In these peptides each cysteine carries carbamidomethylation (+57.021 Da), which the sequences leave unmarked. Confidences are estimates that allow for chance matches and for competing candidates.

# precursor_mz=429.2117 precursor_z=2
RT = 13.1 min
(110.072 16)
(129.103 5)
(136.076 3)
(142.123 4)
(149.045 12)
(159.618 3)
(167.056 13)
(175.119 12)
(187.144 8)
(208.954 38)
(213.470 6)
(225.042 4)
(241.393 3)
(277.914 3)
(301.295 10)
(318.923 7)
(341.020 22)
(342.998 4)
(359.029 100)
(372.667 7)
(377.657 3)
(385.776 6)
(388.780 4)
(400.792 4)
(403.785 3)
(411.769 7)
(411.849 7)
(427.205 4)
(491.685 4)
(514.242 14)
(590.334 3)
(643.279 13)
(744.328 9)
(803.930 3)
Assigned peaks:
110.072	H immonium
175.119	y1
187.144	a2
372.667	y6(2+)
427.205	y3
514.242	y4
643.279	y5
744.328	y6
First choice: LTESHDR (confident, 99%)
Modified residues: none
Chemical formula: C34H56N12O14
Precursor mass error: +5.8 ppm
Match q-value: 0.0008
From protein: Serine protease HTRA1 (HTRA1, Q92743)
Peptide ends: one end was not made by the enzyme

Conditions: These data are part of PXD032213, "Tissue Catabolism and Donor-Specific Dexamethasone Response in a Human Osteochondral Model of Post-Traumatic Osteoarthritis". Sample organism: Homo sapiens. The peptides result from digestion with trypsin. Peptides were fragmented with HCD and the spectra were recorded on Q Exactive HF-X.